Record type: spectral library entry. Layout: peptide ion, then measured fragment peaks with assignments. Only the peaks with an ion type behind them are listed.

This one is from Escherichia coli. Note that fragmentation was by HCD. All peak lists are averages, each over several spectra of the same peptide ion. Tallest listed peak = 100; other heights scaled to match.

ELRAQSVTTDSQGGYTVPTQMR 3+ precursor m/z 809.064
101.0715 15 imm. Q
136.0760 55 imm. Y
175.1193 24 y1+
316.6637 41 y5++
361.1519 10 int(TQM)
585.7947 13 b11-H2O++
598.3315 23 b5+
685.3658 18 b6+
687.3416 22 b13++
731.3841 61 y6+
784.4321 77 b7+
803.3988 16 prec-NH3+++
832.4343 100 y7+
885.4824 42 b8+
995.4945 25 y8+
1052.5269 41 y9+
1101.5544 41 b10+
1109.5383 95 y10+
1188.5884 19 b11+
1316.6478 19 b12+
1430.6763 15 b14+
Chance of being right: 0.99